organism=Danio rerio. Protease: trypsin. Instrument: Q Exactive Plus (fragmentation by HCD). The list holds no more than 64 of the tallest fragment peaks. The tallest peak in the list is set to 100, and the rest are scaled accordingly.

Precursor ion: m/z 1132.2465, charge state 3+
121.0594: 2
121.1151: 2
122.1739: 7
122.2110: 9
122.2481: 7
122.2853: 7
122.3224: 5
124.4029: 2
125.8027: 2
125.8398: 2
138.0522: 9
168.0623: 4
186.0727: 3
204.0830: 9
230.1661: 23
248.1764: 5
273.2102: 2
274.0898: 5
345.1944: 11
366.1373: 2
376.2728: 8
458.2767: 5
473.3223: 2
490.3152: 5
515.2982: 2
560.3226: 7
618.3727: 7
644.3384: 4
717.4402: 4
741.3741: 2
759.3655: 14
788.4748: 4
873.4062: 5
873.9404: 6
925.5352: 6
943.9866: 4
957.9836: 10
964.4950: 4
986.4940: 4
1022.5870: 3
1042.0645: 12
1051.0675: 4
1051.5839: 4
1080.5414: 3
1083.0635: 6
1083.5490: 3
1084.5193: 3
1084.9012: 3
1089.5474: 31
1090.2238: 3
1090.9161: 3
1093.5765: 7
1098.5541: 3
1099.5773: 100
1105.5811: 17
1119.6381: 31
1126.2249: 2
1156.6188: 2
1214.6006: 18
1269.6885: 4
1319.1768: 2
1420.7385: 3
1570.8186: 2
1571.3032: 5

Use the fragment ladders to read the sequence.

The precursor m/z of 1132.2465 at charge 3+ translates to a neutral mass of 3393.718 Da.

The y ladder begins at 19.018 (water plus a proton) and is read from the C-terminus:
y1 376.2728: +357.2550 = K(+229.16)
y2 490.3152: +114.0424 = N
y3 618.3727: +128.0575 = Q
y4 717.4402: +99.0675 = V
y5 788.4748: +71.0346 = A
y6 925.5352: +137.0604 = H
y7 1022.5870: +97.0518 = P
y8 1119.6381: +97.0511 = P
Step from the last y ion to MH+: 2275.09 = a stretch that the mass alone does not identify

In the b series, reading runs from the N-terminus and begins at a proton (1.007):
b1 345.1944: +344.1871 = D with the terminal +229.16
b2 458.2767: +113.0823 = L/I
b3 515.2982: +57.0215 = G
b4 644.3384: +129.0402 = E
b5 759.3655: +115.0271 = D
b6 873.4062: +114.0407 = N
b7 986.4940: +113.0878 = L/I
b8 1099.5773: +113.0833 = L/I
b9 1214.6006: +115.0233 = D

Given the precursor mass, the b ion at 1214.6006 and the y ion at 1119.6381 break bonds that are 1061.49 apart: a stretch that the mass alone does not identify

Reading, N- to C-terminus: [TMT6plex]-DLGEDNLLD(1061.49 Da)PPHAVQNK[TMT6plex] (unresolved stretches are given as masses). L = Leu or Ile.

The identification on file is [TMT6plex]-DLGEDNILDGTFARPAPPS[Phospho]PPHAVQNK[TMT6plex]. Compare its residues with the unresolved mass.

- GTFARPAPPS[Phospho]: calculated 1061.470, observed 1061.49
Calculated mass 3393.712 Da; observed 3393.718 Da.

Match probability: 0.99
Annotated peaks: whole tag at 230.1661; b1 at 345.1944; y1 at 376.2728; b2 at 458.2767; y2 at 490.3152; b3 at 515.2982; y8++ at 560.3226; y3 at 618.3727; b4 at 644.3384; y4 at 717.4402; b5 at 759.3655; y5 at 788.4748; b6 at 873.4062; b14++ at 873.9404; y6 at 925.5352; b16++ at 957.9836; b7 at 986.4940; y7 at 1022.5870; y18-H3PO4++ at 1042.0645; b19-H3PO4++ at 1089.5474; b8 at 1099.5773; y8 at 1119.6381; precursor-H2O+++ at 1126.2249; b9 at 1214.6006; y22-H3PO4++ at 1269.6885